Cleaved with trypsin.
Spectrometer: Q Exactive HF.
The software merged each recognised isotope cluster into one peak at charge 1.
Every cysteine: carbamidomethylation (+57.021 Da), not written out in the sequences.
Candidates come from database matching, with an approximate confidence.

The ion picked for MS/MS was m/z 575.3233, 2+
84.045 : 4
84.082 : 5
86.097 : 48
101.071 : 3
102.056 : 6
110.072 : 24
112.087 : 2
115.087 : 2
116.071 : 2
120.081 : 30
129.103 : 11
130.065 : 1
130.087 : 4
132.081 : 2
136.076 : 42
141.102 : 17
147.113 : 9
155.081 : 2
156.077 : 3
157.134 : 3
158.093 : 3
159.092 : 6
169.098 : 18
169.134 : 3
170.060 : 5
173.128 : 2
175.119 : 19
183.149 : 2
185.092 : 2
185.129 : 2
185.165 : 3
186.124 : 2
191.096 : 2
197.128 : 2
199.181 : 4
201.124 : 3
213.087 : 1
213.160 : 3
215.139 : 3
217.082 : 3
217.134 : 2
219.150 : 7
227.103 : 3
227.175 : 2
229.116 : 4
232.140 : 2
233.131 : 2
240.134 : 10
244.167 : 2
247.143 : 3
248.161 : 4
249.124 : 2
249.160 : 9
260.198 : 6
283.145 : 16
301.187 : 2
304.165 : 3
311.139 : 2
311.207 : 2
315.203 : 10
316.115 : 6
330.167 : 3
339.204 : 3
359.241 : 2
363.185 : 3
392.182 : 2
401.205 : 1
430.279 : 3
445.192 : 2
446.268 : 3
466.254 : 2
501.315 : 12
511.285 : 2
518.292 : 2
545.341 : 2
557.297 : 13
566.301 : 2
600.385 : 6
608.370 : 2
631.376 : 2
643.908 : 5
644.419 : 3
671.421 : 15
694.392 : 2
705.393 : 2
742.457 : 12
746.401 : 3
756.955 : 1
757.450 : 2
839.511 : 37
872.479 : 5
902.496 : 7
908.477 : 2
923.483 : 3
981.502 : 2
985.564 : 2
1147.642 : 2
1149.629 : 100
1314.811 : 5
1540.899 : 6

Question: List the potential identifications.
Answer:
1. YFPAAVALAAR - 0.98

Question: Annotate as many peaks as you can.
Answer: imm(L/I) at 86.097; imm(R-NH3) at 112.087; imm(F) at 120.081; imm(Y) at 136.076; y1-NH3 at 158.093; y1 at 175.119; int PAA at 240.134; a2 at 283.145; b2 at 311.139; int PAAV at 339.204; y4 at 430.279; y5 at 501.315; y6 at 600.385; y7 at 671.421; y8 at 742.457; y9 at 839.511

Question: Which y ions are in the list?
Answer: y1, y4, y5, y6, y7, y8 and y9.

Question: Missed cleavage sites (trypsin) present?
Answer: Zero.

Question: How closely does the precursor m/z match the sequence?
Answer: The expected m/z is 575.3244, making the error -1.9 ppm.

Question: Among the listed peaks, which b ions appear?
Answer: b2.